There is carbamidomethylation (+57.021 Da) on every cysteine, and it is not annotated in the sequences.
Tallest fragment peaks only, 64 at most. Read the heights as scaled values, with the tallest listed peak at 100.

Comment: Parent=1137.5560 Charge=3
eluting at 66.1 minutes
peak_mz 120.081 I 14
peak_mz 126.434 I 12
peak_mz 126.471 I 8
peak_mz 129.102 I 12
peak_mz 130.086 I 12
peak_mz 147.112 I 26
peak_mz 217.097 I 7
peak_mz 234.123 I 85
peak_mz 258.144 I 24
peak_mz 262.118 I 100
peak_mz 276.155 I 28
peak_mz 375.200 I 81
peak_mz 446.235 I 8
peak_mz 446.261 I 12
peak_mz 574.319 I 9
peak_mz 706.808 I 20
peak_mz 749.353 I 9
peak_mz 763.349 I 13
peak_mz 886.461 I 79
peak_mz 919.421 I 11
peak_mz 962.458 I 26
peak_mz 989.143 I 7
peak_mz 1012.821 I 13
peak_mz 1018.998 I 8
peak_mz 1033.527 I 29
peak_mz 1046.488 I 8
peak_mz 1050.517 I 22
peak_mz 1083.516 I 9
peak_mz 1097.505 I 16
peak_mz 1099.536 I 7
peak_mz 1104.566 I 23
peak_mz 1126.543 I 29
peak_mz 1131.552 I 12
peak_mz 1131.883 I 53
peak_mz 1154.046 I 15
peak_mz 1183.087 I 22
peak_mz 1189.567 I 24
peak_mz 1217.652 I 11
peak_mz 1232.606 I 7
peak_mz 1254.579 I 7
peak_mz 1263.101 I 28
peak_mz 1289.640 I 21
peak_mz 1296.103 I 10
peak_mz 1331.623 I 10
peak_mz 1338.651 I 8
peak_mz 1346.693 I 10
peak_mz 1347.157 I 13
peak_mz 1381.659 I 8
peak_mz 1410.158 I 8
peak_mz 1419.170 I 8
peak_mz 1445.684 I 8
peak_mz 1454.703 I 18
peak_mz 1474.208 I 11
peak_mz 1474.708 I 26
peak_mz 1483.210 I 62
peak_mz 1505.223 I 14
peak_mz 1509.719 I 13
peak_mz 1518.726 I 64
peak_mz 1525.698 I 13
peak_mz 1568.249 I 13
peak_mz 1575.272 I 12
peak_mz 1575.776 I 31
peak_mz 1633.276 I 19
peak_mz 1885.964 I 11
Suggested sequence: none found
Neutral mass: 3409.646 Da

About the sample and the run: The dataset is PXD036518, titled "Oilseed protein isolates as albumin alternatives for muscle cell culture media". Conditions of this sample: organism: Glycine max; material: soybean protein isolate; extract: alkaline extraction, acid precipitation, soluble at pH 7.2, ultrafiltration 3 kDa. The protease here was trypsin. Mass spectrometer Orbitrap Exploris 480, fragmentation HCD.